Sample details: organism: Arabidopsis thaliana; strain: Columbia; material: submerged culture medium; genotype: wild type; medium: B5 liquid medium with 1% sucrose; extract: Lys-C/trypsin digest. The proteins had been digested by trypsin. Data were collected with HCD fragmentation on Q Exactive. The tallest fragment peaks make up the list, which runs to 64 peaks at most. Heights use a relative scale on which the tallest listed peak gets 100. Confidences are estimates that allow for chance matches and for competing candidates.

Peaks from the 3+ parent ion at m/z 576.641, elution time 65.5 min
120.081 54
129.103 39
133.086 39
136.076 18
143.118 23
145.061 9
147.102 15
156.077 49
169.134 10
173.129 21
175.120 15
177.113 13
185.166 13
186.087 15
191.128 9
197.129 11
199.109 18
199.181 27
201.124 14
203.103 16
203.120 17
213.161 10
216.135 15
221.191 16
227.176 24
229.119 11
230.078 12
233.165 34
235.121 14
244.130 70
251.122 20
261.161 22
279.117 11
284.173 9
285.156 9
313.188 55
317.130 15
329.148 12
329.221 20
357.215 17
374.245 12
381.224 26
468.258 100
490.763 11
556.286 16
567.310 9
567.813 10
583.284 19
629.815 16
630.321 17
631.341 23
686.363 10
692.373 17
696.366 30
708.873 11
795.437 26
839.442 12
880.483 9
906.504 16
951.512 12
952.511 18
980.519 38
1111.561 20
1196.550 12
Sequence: SGVILFMGQVLDPSKH (99%)
Mods: none | Explained intensity: 48% | Backbone bonds with an ion: 12 of 15 | Residues whose order the peaks leave open: S1-G2, G8-Q9, P13-S14
Ions assigned:
120.081 54 imm(F)
129.103 39 ?
133.086 39 ?
136.076 18 ?
143.118 23 ?
145.061 9 b2
147.102 15 ?
156.077 49 y1
169.134 10 ?
173.129 21 ?
175.120 15 ?
177.113 13 ?
185.166 13 ?
186.087 15 ?
191.128 9 ?
197.129 11 ?
199.109 18 ?
199.181 27 ?
201.124 14 ?
203.103 16 ?
203.120 17 ?
213.161 10 ?
216.135 15 a3
221.191 16 ?
227.176 24 ?
229.119 11 ?
230.078 12 ?
233.165 34 ?
235.121 14 ?
244.130 70 b3
251.122 20 ?
261.161 22 ?
279.117 11 ?
284.173 9 y2
285.156 9 GQV internal
313.188 55 PSK internal
317.130 15 MGQ internal
329.148 12 ?
329.221 20 a4
357.215 17 b4
374.245 12 ILF internal
381.224 26 ?
468.258 100 y4
490.763 11 y9 2+
556.286 16 y10 2+
567.310 9 ?
567.813 10 ?
583.284 19 y5
629.815 16 y11 2+
630.321 17 y11 2+ iso1
631.341 23 ?
686.363 10 y12 2+
692.373 17 ?
696.366 30 y6
708.873 11 ?
795.437 26 y7
839.442 12 ?
880.483 9 ?
906.504 16 ?
951.512 12 ?
952.511 18 ?
980.519 38 y9
1111.561 20 y10
1196.550 12 ?